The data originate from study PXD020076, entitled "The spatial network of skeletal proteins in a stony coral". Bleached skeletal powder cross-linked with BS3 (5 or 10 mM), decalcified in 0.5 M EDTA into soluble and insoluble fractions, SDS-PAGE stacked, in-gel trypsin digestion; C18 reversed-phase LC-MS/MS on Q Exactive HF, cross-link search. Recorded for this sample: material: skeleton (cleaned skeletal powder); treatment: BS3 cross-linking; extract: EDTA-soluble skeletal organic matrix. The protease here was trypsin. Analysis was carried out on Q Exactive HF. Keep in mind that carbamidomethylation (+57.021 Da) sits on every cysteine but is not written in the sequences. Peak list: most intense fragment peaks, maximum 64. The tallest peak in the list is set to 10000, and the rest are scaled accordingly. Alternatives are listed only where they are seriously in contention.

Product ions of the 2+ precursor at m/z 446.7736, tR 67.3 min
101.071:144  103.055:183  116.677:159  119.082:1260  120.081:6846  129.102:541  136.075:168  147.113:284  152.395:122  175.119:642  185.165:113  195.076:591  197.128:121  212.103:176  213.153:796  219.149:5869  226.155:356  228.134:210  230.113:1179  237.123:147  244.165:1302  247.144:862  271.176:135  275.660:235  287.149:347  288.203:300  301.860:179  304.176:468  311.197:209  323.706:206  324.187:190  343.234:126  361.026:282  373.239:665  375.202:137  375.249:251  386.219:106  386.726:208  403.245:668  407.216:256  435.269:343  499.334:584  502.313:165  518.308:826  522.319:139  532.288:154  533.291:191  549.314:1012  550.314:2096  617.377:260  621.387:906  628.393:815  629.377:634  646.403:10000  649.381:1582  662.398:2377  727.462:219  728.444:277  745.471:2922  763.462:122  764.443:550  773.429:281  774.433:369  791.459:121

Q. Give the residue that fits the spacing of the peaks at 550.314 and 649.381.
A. That is a gap of 99.067, so it matches valine (V) (residue mass 99.068).

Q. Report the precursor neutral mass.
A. Multiplying (m/z − 1.00728) by 2 gives a neutral mass of 891.533 Da.

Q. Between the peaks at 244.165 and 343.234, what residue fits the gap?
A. The spacing of 99.069 matches valine (V), whose residue mass is 99.068.

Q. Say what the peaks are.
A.
  120.081 imm. F
  129.102 y1-H2O
  147.113 y1
  197.128 VP internal
  219.149 a2
  226.155 y2-H2O
  244.165 y2
  247.144 b2
  275.660 b4 2+
  304.176 FR internal
  323.706 y5 2+
  343.234 y3
  373.239 y6 2+
  403.245 VFR internal
  499.334 y4
  502.313 VFRV internal
  522.319 a4
  533.291 b4-NH3
  550.314 b4
  621.387 a5
  629.377 y5-NH3
  646.403 y5
  649.381 b5
  728.444 y6-NH3
  745.471 y6

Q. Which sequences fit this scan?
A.
1) FVFRVPK (near certain)

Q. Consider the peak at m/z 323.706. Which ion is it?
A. The identity of the m/z 323.706 peak is y5 2+: the last 5 residues (FRVPK), charge 2+.